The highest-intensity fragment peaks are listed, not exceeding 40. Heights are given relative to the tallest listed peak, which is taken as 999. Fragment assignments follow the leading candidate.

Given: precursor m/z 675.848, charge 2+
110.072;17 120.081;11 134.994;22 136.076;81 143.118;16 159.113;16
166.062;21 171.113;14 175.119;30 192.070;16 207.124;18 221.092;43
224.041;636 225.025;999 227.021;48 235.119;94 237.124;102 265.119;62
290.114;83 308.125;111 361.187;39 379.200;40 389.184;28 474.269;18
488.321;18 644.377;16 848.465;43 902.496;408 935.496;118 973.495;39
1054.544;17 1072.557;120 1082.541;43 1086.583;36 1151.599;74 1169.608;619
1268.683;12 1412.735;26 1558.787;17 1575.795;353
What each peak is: none
Call: no peptide assigned

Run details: The sample was sourced from Bacillus subtilis subsp. subtilis str. 168. The protein sample was treated with trypsin for digestion. Instrument | Q Exactive.